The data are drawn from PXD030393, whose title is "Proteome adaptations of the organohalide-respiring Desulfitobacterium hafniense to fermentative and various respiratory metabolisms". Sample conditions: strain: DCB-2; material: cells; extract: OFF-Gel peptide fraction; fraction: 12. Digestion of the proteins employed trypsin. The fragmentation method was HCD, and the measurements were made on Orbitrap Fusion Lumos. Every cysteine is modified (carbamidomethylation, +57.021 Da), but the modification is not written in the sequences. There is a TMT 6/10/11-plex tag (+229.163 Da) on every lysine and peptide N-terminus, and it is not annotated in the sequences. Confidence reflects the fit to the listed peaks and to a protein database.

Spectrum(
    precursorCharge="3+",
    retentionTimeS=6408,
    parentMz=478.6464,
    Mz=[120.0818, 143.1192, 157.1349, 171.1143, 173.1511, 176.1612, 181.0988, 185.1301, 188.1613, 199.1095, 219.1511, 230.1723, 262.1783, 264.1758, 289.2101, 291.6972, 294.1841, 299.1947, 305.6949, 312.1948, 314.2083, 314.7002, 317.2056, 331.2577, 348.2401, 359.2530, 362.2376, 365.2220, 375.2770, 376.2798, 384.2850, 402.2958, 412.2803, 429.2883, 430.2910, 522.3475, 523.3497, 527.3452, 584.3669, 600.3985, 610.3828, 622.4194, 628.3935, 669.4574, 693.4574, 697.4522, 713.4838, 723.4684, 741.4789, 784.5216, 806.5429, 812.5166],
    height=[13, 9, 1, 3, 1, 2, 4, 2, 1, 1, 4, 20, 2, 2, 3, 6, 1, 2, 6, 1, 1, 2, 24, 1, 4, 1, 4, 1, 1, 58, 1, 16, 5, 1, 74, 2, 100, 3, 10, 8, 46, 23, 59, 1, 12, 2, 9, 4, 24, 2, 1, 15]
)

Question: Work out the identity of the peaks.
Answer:
* 376.2798 = y1 +K
* 523.3497 = y2 +F
* 262.1783 = y2(2+)
* 622.4194 = y3 +V
* 693.4574 = y4 +A
* 806.5429 = y5 +L
* 317.2056 = b1 +S
* 430.2910 = b2 +I
* 527.3452 = b3 +P
* 628.3935 = b4 +T
* 741.4789 = b5 +L
* 812.5166 = b6 +A
* 359.2530 = y1-NH3
* 412.2803 = b2-H2O
* 610.3828 = b4-H2O
* 723.4684 = b5-H2O
* 289.2101 = a1
* 402.2958 = a2
* 600.3985 = a4
* 713.4838 = a5
* 784.5216 = a6
* 143.1192 = internal AV-CO
* 157.1349 = internal LA-CO
* 171.1143 = internal AV
* 181.0988 = internal PT-H2O
* 185.1301 = internal LA
* 199.1095 = internal PT
* 294.1841 = internal IPT-H2O
* 312.1948 = internal IPT
* 120.0818 = imm(F)
* 230.1723 = intact tag

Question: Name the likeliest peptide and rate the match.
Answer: SIPTLAVFK
Probability correct: 0.99

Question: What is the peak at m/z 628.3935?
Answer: m/z: 628.3935 | Ion: b4 | Description: the first 4 residues (SIPT), charge 1+

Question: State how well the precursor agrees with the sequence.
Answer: The theoretical m/z is 478.6426, which gives an error of +8.0 ppm.

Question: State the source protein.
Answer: Thioredoxin (Dhaf_3584, B8FQR4), residues 76 to 84.